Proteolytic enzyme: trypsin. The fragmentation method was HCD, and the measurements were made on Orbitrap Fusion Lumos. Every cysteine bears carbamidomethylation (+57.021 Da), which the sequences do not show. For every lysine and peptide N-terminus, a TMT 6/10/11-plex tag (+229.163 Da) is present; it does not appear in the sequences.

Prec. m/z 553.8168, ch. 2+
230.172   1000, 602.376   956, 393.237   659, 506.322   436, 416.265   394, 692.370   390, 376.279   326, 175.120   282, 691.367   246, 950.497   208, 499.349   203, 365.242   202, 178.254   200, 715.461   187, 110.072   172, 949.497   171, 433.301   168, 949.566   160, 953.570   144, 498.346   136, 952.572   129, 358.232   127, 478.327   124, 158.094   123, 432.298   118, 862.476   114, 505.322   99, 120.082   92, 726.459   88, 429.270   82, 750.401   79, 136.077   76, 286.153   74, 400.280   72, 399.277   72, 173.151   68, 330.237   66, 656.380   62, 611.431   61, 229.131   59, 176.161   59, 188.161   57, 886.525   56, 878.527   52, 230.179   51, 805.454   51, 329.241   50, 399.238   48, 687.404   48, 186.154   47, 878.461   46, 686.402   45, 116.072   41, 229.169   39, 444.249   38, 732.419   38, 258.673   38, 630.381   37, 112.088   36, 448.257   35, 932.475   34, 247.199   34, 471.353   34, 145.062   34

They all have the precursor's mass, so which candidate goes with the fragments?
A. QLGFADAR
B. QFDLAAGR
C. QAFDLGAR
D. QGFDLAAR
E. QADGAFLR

Answer: C
Matched b and y ion counts: 2 for A, 2 for B, 5 for C, 3 for D and 3 for E.

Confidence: high, 95%
Peaks accounted for: Imm-R-NH3 = 112.088 | Imm-F = 120.082 | y_1-NH3 = 158.094 | y_1 = 175.120 | y_2-NH3 = 229.131 | tag ion = 230.172 | y_3-NH3 = 286.153 | a_1 = 330.237 | b_1 = 358.232 | y_4-NH3 = 399.238 | y_4 = 416.265 | b_2 = 429.270 | b_4 = 691.367